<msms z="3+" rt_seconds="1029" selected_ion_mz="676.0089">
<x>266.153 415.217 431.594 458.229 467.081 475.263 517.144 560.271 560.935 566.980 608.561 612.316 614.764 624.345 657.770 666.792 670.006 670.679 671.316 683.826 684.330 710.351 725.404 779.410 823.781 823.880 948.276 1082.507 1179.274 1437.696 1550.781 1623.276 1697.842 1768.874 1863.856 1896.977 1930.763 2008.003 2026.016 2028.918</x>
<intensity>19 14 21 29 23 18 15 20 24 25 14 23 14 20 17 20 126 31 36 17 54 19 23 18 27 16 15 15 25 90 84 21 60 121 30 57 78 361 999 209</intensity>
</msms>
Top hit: EKAFIAHFQDNLHSVNR 99%
Modifications: none
Elemental formula: C90H136N28O26
Matched intensity: 59%
Cleavages seen: 9 of 16
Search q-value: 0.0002
Protein match: Mediator of RNA polymerase II transcription subunit 27 (MED27, Q6P2C8)
Location: 49-65
Neutral mass: 2025.005 Da
Labelled peaks:
m/z 475.263: y4
m/z 612.316: y5
m/z 725.404: y6
m/z 683.826: y11²⁺
m/z 1437.696: y12
m/z 1550.781: y13
m/z 1697.842: y14
m/z 1768.874: y15
m/z 1896.977: y16
m/z 458.229: y4-NH3
m/z 710.351: y12-H2O²⁺
m/z 779.410: b7-H2O
m/z 670.006: p-H2O³⁺
m/z 2026.016: p

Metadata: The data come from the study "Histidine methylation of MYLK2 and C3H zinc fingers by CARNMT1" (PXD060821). The study's record names Caenorhabditis elegans and Homo sapiens. Experimental condition: strain: Flp-In T-REx 293 (HEK293-derived). The digestion used trypsin. Run on timsTOF Pro.